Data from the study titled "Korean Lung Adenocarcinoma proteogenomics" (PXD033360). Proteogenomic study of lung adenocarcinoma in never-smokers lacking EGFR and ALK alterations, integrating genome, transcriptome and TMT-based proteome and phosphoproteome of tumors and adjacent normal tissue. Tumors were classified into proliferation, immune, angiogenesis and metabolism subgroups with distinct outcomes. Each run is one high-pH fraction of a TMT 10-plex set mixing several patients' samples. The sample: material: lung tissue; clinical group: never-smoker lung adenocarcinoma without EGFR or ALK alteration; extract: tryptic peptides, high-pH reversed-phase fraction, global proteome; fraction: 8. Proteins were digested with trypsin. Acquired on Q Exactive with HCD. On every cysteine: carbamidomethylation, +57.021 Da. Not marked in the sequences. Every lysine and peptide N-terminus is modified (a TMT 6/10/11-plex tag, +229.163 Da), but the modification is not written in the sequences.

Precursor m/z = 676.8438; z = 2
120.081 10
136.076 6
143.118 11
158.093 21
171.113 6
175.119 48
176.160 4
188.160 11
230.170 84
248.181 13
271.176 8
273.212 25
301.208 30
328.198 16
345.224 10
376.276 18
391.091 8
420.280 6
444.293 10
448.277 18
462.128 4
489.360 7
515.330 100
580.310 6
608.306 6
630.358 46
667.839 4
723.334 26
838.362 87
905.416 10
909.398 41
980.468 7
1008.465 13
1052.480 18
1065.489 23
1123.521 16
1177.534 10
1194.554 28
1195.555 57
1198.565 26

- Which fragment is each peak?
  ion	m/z
y1	175.119
y3	345.224
y4	444.293
y5	515.330
y6	630.358
y8	905.416
y9	1052.480
b1	301.208
b2	448.277
b3	608.306
b4	723.334
b5	838.362
b6	909.398
b7	1008.465
b8	1065.489
y1-NH3	158.093
y2-NH3	271.176
y3-NH3	328.198
a1	273.212
a2	420.280
a3	580.310
a7	980.468
prec-H2O++	667.839
internal AV-CO	143.118
internal AV	171.113
internal CDD	391.091
internal CDDA	462.128
F immonium	120.081
whole tag	230.170

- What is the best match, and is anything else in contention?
  AFCDDAVGLR [99%]

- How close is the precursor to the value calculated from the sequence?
  With a calculated m/z of 676.8451, the error comes to -2.0 ppm.

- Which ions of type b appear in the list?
  b1, b2, b3, b4, b5, b6, b7 and b8.